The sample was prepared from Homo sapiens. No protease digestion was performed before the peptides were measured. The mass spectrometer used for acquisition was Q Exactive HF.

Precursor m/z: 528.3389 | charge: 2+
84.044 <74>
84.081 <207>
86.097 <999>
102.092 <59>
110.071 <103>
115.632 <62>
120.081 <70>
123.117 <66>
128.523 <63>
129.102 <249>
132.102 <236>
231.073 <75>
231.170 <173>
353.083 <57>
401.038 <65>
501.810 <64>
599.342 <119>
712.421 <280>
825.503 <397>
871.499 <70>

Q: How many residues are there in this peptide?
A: 9 amino acid residues.

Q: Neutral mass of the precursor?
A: 1054.663 Da, found by subtracting 1.00728 from the m/z and multiplying the difference by 2.

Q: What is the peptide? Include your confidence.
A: KEELVLLVL
How sure: very high

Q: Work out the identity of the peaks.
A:
immonium L/I	86.097
b7	825.503
b6	712.421
y1	132.102
immonium K-NH3	84.081
y2	231.170
b5	599.342
immonium E-H2O	84.044